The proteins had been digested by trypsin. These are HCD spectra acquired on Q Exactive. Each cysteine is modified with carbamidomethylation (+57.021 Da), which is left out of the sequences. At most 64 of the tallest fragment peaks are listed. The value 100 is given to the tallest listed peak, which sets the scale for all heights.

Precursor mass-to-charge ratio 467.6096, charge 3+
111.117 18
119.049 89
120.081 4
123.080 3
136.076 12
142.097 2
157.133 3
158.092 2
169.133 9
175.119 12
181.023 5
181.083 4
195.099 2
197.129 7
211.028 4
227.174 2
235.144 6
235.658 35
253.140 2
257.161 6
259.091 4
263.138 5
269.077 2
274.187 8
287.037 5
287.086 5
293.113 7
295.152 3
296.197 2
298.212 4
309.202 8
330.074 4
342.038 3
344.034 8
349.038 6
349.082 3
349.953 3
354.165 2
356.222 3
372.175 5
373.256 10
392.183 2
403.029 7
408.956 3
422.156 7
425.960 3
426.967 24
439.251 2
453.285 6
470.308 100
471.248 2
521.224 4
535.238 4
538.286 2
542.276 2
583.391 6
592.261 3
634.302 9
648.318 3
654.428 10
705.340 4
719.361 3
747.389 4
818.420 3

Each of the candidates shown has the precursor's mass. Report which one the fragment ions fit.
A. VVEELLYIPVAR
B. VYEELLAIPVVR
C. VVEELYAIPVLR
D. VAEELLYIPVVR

The answer is B, VYEELLAIPVVR.

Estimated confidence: 0.99
Identified fragments: 470.31 y4; 235.66 y4^2; 136.08 immonium Y; 175.12 y1; 373.26 y3; 654.43 y6; 169.13 PV-28 internal; 634.30 b5; 274.19 y2; 422.16 YEE internal; 197.13 PV internal; 293.11 YE internal; 453.29 y4-17; 583.39 y5; 235.14 a2; 257.16 y2-17; 263.14 b2; 372.18 EEL internal; 521.22 b4; 259.09 EE internal; 298.21 LLA internal; 747.39 b6; 535.24 YEEL internal; 392.18 b3; 296.20 PVV internal; 227.17 LL internal; 158.09 y1-17; 354.17 EEL-18 internal